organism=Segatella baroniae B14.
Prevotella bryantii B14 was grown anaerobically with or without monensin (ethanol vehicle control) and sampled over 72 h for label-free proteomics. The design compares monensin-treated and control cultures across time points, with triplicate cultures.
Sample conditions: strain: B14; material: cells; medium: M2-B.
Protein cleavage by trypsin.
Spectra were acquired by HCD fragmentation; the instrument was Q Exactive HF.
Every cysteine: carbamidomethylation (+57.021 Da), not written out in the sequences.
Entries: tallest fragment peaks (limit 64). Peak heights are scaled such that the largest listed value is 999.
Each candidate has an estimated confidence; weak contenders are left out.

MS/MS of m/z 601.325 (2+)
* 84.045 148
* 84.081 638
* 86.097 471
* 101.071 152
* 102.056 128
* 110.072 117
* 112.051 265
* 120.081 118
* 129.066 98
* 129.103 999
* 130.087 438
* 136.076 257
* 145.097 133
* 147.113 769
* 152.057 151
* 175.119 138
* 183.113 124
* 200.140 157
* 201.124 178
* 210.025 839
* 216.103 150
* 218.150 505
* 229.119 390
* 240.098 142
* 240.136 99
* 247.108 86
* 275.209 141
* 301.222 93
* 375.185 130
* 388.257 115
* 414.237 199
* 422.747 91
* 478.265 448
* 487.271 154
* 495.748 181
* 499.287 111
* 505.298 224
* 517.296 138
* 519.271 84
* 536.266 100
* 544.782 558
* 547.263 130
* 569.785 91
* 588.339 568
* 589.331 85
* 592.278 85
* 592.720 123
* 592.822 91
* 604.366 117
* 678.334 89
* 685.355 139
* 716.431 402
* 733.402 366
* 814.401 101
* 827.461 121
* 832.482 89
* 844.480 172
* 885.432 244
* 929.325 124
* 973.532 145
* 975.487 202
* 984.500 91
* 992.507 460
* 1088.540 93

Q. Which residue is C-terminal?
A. It is lysine (K).

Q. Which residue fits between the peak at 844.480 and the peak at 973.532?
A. The match is glutamate (E): gap 129.052, residue mass 129.043.

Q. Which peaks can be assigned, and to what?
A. y1 +K 147.113 | y2 +A 218.150 | y4 +AV 388.257 | y5 +E 517.296 | y6 +A 588.339 | y7 +K 716.431 | y8 +Q 844.480 | y8 2+ 422.747 | y9 +E 973.532 | y9 2+ 487.271 | y10 2+ +D 544.782 | b2 +LD 229.119 | b6 685.355 | b7 +E 814.401 | b8 +A 885.432 | b9 +V 984.500 | y1-H2O 129.103 | y1-NH3 130.087 | y2-H2O 200.140 | y5-H2O 499.287 | y8-NH3 827.461 | y8-NH3 2+ 414.237 | y9-H2O 2+ 478.265 | y10-NH3 2+ 536.266 | b10-H2O 2+ 519.271 | a2 201.124 | E-H2O immonium 84.045 | K-NH3 immonium 84.081 | L/I immonium 86.097 | Q immonium 101.071 | E immonium 102.056

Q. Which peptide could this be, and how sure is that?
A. LDEQKAEAVAK 99%

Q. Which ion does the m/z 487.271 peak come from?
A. Ion: y9 2+. m/z: 487.271. Corresponds to the last 9 residues (EQKAEAVAK), charge 2+.

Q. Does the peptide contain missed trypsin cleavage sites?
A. Yes, 1; the enzyme did not cut after K5.

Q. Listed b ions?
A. b2, b6, b7, b8 and b9.